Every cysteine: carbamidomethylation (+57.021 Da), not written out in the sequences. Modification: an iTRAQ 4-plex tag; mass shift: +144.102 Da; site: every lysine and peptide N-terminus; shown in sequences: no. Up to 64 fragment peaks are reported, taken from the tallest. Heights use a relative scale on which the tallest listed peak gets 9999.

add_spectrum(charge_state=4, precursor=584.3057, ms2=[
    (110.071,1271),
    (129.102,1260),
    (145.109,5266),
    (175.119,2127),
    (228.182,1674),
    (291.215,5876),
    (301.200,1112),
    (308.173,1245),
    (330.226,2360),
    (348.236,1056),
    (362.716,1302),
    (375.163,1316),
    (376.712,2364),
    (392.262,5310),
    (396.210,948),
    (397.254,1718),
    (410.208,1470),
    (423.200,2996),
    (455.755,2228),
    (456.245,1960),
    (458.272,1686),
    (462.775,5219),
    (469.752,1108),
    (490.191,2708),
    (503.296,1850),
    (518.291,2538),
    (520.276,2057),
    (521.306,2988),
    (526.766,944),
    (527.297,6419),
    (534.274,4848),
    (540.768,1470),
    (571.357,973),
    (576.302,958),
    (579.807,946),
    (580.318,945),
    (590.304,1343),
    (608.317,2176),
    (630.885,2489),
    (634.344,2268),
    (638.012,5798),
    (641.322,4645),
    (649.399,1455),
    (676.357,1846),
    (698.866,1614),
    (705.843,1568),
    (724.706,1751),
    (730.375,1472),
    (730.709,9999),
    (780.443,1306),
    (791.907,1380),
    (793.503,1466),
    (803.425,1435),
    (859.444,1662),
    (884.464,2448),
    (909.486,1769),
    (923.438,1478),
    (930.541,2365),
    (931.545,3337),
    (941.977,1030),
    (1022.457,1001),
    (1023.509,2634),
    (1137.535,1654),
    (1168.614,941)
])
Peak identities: y1+ +K = 291.215, y2+ +T = 392.262, y3+ +E = 521.306, y4+ +K = 793.503, y4++ = 397.254, y5++ +M = 462.775, y6++ +E = 527.297, y7+ +D = 1168.614, y8++ +V = 634.344, y9++ +E = 698.866, y10++ +W = 791.907, y12+++ +GK = 638.012, y13+++ +D = 676.357, b1+ +Y = 308.173, b2+ +D = 423.200, b4++ +GK = 376.712, b5++ +W = 469.752, b6++ +E = 534.274, b8++ +VD = 641.322, b9++ +E = 705.843, y3-H2O+ = 503.296, y6-H2O++ = 518.291, y7-NH3++ = 576.302, parent-H2O++++ = 579.807, int GK = 330.226, intact tag = 145.109
Best candidate: YDGKWEVDEMKETK [0.99]
Mods: only the fixed ones
Formula: C93[13C]12H164N22[15N]4O31S
Calculated monoisotopic mass: 2333.2061 Da
Mass error: -5.3 ppm
Share of listed intensity explained: 51%
Taxon: Mus musculus
Residues the ladder does not order: G3-K4

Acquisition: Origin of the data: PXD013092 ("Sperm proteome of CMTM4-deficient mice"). The origin of the sample is Mus musculus. Sample details: material: sperm; itraq mix: Cmtm4 knockout and wild type. Cleaved with trypsin. The spectra were recorded on Q Exactive.